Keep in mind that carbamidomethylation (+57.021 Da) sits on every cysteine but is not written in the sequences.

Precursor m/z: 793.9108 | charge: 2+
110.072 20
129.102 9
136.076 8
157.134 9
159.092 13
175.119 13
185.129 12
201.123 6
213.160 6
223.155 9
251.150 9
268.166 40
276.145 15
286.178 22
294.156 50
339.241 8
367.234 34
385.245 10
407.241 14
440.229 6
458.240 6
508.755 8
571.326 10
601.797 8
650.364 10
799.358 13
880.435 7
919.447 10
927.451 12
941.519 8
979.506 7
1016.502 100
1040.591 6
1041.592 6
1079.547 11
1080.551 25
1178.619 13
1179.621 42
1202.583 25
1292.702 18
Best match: ALTVWPGTGSQAAEKA
Match confidence: 0.90
Modified residues: none
Molecular formula: C70H111N19O23
Theoretical neutral mass: 1585.8100 Da
From protein: CSD domain-containing protein (FRAAL4246, Q0RHY5)
Position in protein: 75-90
Taxon: Frankia alni
Fragment matches: 157.134 (a2), 159.092 (W immonium), 185.129 (b2), 201.123 (y2-NH3), 268.166 (b3-H2O), 286.178 (b3), 367.234 (b4-H2O), 385.245 (b4), 440.229 (internal-VWPG), 508.755 (y11²⁺), 571.326 (b5), 601.797 (y12²⁺), 650.364 (b6-H2O), 919.447 (y10), 1016.502 (y11), 1080.551 (b11-H2O), 1202.583 (y12)

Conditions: Taxonomy: Frankia alni ACN14a. Recorded for this sample: strain: ACN14a. Digestion enzyme: trypsin. Which instrument? Q Exactive.